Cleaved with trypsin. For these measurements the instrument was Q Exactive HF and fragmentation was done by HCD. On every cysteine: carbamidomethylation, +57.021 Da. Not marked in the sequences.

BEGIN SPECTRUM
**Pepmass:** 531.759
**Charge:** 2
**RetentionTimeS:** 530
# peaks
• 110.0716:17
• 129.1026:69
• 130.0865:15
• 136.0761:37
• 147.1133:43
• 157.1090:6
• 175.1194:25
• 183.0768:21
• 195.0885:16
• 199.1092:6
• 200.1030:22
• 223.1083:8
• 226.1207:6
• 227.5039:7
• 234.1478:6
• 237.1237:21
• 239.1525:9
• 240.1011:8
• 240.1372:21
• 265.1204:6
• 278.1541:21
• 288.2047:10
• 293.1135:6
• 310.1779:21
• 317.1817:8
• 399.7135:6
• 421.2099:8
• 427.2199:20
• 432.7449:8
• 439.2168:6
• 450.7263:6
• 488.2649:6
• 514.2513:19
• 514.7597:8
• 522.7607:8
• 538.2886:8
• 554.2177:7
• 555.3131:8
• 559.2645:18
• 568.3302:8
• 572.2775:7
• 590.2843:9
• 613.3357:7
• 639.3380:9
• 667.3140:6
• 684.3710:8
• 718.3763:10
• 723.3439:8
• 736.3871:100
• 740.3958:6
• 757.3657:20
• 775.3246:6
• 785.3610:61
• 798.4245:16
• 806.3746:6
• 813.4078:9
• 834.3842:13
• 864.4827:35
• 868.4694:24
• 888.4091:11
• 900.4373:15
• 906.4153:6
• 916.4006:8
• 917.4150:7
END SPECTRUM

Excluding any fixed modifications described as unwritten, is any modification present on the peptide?
No.

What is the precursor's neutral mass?
Mass (neutral) 1061.503 Da, computed as (m/z − 1.00728) × 2.

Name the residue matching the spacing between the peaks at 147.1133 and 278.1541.
The gap equals 131.0408 and corresponds to methionine (M), which has a residue mass of 131.0405.

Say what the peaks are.
147.1133: y1 | 278.1541: y2 | 906.4153: y8 | 559.2645: b5 | 785.3610: b7 | 916.4006: b8 | 129.1026: y1-H2O | 130.0865: y1-NH3 | 888.4091: y8-H2O | 757.3657: a7 | 522.7607: p-H2O^2+

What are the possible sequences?
1. RPMSSPEMK (firm, 99%)

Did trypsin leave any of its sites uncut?
No missed sites.

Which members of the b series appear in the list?
b5, b7 and b8.